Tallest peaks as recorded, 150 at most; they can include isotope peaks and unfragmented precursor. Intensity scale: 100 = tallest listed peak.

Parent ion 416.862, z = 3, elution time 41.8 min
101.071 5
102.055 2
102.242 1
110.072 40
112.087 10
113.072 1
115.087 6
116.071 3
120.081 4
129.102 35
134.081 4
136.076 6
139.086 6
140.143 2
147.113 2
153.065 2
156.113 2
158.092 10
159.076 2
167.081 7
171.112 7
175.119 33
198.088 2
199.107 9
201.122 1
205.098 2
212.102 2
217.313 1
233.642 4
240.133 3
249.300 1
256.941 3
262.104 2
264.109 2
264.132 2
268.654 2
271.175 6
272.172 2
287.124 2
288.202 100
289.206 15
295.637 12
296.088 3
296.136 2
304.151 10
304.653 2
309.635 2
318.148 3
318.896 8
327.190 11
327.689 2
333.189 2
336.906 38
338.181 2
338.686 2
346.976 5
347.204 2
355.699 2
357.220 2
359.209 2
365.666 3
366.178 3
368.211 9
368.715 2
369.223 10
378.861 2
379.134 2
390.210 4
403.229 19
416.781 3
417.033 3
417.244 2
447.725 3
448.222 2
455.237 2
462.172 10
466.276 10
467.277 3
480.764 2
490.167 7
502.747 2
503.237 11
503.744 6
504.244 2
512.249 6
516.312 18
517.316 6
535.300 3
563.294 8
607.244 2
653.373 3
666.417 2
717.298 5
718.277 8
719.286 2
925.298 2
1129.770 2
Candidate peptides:
1. KQDS[Phospho]GHLDLR: 0.99
Molecular formula: C48H82N17O20P
Monoisotopic mass: 1247.5660 Da
Bonds covered: 6 of 9
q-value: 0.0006
Protein match: N(6)-adenosine-methyltransferase catalytic subunit METTL3 (METTL3, Q86U44)
Protein's organism: Homo sapiens
Order not shown by the fragments: K1-S4
Labelled peaks:
101.07 immonium Q
110.07 immonium H
112.09 immonium R-NH3
158.09 y1-NH3+
175.12 y1+
240.13 b2-NH3+
271.18 y2-NH3+
288.20 y2+
289.21 y2+ isotope
318.15 b6-H3PO4++
327.19 y5++
327.69 y5++ isotope
355.70 y6++
366.18 HLD internal
390.21 y7-H3PO4++
403.23 y3+
447.73 y8-H3PO4++
516.31 y4+
517.32 y4+ isotope
653.37 y5+

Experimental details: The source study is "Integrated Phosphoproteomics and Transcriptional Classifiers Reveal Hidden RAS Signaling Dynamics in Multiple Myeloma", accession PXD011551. Species: Homo sapiens. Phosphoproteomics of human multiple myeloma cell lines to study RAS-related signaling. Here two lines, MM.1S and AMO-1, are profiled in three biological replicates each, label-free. Recorded for this sample: health: multiple myeloma; strain: AMO-1; extract: phosphopeptide enrichment (Fe3+-IMAC). The sample was digested using trypsin. Which instrument and fragmentation? Q Exactive Plus and HCD.